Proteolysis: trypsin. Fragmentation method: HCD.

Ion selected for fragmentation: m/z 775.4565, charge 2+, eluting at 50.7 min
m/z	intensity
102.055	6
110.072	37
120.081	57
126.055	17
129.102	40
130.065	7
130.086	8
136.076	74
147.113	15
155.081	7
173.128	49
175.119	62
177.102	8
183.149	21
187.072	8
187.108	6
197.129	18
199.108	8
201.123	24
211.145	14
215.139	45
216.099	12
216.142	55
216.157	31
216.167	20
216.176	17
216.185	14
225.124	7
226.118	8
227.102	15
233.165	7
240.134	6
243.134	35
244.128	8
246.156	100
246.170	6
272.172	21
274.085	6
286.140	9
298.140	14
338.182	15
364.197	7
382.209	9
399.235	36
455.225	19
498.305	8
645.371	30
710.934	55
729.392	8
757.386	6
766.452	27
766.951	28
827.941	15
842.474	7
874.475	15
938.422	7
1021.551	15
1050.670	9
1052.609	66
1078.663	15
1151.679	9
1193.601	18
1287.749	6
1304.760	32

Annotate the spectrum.
246.156: y2 | 1052.609: y10 | 175.119: y1 | 710.934: y13^2 | 173.128: int. SL-28 | 215.139: a2 | 399.235: b3 | 243.134: b2 | 1304.760: b12 | 766.951: prec-17^2 | 766.452: prec-18^2 | 201.123: int. SL | 183.149: int. PL-28 | 455.225: y4-17 | 197.129: int. VP | 227.102: int. PE | 1078.663: b10 | 211.145: int. PL | 298.140: int. PEA | 1151.679: y11 | 1050.670: a10 | 382.209: b3-17 | 498.305: b4 | 199.108: int. PE-28 | 729.392: y7 | 225.124: b2-18 | 842.474: y8 | 102.055: a1

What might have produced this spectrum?
1. ELRVPLIGSLPEAR, probability 0.99

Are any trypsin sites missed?
Cleavage did not occur after R3; the total is 1.

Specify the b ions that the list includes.
b2, b3, b4, b10 and b12.

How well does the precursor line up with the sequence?
Calc. m/z 775.4567, error -0.2 ppm.